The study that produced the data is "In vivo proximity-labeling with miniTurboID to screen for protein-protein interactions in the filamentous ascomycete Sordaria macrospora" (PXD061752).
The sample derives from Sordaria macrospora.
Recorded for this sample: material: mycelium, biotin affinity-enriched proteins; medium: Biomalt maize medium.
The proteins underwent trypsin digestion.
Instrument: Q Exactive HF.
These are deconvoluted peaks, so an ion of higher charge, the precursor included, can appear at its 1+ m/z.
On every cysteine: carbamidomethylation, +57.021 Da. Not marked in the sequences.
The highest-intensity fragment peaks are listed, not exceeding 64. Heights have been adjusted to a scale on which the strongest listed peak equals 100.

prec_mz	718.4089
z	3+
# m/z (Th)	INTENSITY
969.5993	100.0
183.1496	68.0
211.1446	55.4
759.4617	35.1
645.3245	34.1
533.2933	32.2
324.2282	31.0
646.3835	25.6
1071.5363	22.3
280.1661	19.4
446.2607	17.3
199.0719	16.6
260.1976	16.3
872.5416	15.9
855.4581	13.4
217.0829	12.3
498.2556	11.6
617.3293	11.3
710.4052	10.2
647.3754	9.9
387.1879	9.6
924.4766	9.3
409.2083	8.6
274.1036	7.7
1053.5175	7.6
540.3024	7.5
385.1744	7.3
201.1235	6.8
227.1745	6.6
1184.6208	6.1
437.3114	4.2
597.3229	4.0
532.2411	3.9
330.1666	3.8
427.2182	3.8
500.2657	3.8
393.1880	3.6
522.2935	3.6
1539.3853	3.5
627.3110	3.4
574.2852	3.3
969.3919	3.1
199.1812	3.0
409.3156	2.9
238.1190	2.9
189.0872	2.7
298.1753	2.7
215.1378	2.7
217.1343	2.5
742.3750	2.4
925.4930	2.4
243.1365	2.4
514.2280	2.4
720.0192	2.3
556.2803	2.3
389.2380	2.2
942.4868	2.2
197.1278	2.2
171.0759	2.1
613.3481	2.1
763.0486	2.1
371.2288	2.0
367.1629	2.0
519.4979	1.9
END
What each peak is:
183.1496: internal LP-CO
189.0872: internal SE-CO
199.0719: internal SE-H2O
199.1812: internal LL-CO
201.1235: internal LS
211.1446: internal LP
215.1378: internal EL-CO
217.0829: internal SE
217.1343: a2
227.1745: internal LL
243.1365: internal EL
260.1976: y2
274.1036: internal SGE
280.1661: internal PLS-H2O
298.1753: internal PLS
324.2282: internal LPL
330.1666: internal SEL
371.2288: y3-H2O
385.1744: internal PASE
387.1879: internal ISGE
389.2380: y3
427.2182: internal SELP
437.3114: internal LPLL
446.2607: y4
498.2556: internal PASEL
514.2280: b5-H2O
532.2411: b5
533.2933: y5
540.3024: internal PLSEL
617.3293: a6
627.3110: b6-H2O
645.3245: b6
646.3835: y6
742.3750: b7
759.4617: y7
855.4581: b8
872.5416: y8
924.4766: b9-H2O
942.4868: b9
969.5993: y9
1053.5175: b10-H2O
1071.5363: b10
1184.6208: b11
Likeliest peptide: FPASELPLSELPLLISGELK
Match confidence: confident
Modifications: none
Monoisotopic mass: 2152.2031 Da
Intensity explained: 89%
Backbone bonds with an ion: 14 of 19
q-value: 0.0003
Species: Sordaria macrospora
Observed mass: 2152.205 Da